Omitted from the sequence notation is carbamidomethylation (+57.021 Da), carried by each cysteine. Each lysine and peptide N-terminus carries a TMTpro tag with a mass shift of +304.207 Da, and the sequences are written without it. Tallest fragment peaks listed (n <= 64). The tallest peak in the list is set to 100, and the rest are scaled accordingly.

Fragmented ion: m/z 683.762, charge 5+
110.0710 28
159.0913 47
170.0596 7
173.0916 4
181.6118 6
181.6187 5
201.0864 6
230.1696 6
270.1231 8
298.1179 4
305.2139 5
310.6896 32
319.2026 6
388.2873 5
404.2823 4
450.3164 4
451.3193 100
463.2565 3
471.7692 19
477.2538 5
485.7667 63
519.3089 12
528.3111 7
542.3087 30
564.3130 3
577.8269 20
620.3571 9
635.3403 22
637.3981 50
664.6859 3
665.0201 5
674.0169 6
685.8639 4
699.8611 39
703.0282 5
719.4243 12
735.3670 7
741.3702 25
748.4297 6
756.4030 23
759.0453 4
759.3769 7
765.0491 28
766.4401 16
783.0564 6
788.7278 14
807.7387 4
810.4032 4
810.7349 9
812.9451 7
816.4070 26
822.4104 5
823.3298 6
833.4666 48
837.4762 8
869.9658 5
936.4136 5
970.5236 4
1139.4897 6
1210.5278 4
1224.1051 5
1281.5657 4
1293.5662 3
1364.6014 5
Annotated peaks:
y1: 451.3193
y2: 637.3981
y2++: 319.2026
y3: 766.4401
y4: 837.4762
b1: 404.2823
b2: 519.3089
b3: 620.3571
b4: 719.4243
b5: 833.4666
b6: 970.5236
b6++: 485.7667
b7++: 542.3087
b8++: 577.8269
b9++: 635.3403
b10++: 699.8611
b11++: 756.4030
b12++: 812.9451
b13++: 869.9658
b16+++: 674.0169
b17+++: 703.0282
b18+++: 741.3702
b19+++: 765.0491
b20+++: 788.7278
b21+++: 822.4104
y2-NH3++: 310.6896
y3-H2O: 748.4297
b6-NH3++: 477.2538
b21-H2O++: 1224.1051
internal AT: 173.0916
internal AE: 201.0864
immonium H: 110.0710
immonium W: 159.0913
whole tag: 305.2139
Peptide candidates: {"VDTVNHLADELINSGHSDAATIAEWK": "99%"}
Molecular formula: C137[13C]14H238N36[15N]4O49
Intensity explained: 79%
Bonds covered: 23 of 25
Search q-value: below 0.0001
Organism: Homo sapiens

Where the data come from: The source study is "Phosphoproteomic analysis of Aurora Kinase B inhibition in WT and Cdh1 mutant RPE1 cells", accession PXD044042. The sample under study is from Homo sapiens. enzyme=trypsin. Data were collected with HCD fragmentation on Orbitrap Eclipse.